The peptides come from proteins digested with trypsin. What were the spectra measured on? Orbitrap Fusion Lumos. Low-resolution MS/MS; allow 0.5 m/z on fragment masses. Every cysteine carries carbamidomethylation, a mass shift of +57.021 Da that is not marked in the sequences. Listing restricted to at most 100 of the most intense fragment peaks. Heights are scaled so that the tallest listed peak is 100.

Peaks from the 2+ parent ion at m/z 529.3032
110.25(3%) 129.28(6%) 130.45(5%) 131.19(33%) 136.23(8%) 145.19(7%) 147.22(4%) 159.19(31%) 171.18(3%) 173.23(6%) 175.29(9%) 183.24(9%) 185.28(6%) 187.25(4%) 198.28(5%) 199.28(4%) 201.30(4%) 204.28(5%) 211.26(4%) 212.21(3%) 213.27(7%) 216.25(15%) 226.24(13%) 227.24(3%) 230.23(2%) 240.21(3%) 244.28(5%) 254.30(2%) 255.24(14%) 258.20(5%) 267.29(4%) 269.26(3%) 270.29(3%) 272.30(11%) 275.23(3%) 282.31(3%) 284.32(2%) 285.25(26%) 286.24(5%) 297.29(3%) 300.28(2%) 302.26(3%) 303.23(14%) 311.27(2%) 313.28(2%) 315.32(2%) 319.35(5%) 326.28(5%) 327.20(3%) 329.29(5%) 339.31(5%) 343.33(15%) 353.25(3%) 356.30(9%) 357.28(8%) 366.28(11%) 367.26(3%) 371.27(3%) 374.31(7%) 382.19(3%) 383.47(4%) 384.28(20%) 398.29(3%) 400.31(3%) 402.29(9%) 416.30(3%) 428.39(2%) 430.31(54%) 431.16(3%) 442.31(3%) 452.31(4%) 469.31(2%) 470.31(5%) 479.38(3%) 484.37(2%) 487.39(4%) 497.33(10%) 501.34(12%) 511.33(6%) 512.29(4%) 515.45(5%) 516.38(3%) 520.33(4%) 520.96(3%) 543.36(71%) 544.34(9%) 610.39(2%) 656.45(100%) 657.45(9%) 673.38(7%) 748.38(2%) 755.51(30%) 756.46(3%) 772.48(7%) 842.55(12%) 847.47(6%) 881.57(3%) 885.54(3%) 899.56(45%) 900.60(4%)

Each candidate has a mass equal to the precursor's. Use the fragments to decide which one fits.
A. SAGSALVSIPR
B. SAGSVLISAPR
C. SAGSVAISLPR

SAGSVLISAPR, choice B. Ion matches (b and y): 12 for A, 14 for B and 11 for C.

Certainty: 99%
Fragment assignments: 656.45 [y6] | 543.36 [y5] | 430.31 [y4] | 899.56 [y9] | 131.19 [a2] | 159.19 [b2] | 755.51 [y7] | 285.25 [b4-H2O] | 384.28 [b5-H2O] | 216.25 [b3] | 343.33 [y3] | 255.24 [y2-NH3] | 303.23 [b4] | 842.55 [y8] | 272.30 [y2] | 497.33 [b6-H2O] | 544.34 [y5 13C] | 657.45 [y6 13C] | 402.29 [b5] | 175.29 [y1] | 326.28 [y3-NH3] | 515.45 [b6] | 900.60 [y9 13C] | 431.16 [y4 13C] | 275.23 [a4] | 881.57 [y9-H2O] | 756.46 [y7 13C]